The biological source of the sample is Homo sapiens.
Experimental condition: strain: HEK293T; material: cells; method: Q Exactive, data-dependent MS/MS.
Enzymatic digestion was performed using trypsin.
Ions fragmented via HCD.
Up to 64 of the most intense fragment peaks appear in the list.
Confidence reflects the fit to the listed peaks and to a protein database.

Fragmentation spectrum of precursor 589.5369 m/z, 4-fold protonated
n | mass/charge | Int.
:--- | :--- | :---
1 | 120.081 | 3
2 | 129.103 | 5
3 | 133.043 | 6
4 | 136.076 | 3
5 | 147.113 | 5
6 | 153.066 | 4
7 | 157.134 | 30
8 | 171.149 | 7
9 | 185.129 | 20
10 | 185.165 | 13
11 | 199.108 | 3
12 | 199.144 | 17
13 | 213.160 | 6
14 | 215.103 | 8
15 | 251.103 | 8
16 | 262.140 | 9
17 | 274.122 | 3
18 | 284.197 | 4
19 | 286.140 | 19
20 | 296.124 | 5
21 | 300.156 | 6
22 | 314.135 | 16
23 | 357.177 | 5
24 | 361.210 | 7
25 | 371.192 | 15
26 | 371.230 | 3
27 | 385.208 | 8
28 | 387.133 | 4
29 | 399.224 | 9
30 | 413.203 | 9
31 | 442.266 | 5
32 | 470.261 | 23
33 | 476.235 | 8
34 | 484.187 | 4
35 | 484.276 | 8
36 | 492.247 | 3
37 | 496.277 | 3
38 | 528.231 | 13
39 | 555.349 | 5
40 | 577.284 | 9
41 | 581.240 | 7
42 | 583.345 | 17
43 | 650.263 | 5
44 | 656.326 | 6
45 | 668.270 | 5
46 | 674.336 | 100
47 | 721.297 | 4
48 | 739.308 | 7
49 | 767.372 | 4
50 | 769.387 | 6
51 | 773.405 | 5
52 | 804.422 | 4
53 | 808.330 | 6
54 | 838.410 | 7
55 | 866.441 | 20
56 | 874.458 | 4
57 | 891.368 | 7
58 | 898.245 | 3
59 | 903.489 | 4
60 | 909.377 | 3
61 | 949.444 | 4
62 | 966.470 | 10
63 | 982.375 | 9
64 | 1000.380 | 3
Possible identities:
- AIVDALPPPC[+57.0215]ESAC[+57.0215]TVPTDVDK, 0.99
Formula: C100H163N25O36S2
Mass error: +2.2 ppm
Bonds covered: 13 of 21
Taxon: Homo sapiens
Precursor neutral mass: 2354.118 Da
Stretches of unproven order: A1-I2, P7-C14
Peaks accounted for: 129.103 -> y1-H2O, 133.043 -> Imm-C(cam), 147.113 -> y1, 157.134 -> a2, 185.129 -> b2, 185.165 -> int. IV-CO, 199.108 -> int. PT, 213.160 -> int. IV, 215.103 -> int. VD, 262.140 -> y2, 284.197 -> b3, 286.140 -> int. VDA, 296.124 -> int. PTD-H2O, 300.156 -> int. DAL, 314.135 -> int. PTD, 361.210 -> y3, 371.230 -> a4, 387.133 -> int. PC[+57.0215]E, 399.224 -> b4, 413.203 -> int. VPTD, 442.266 -> a5, 470.261 -> b5, 476.235 -> y4, 484.187 -> int. PPC[+57.0215]E, 528.231 -> int. PTDVD, 555.349 -> a6, 577.284 -> y5, 581.240 -> int. PPPC[+57.0215]E, 583.345 -> b6, 656.326 -> y6-H2O, 668.270 -> int. PPPC[+57.0215]ES, 674.336 -> y6, 773.405 -> y7, 874.458 -> y8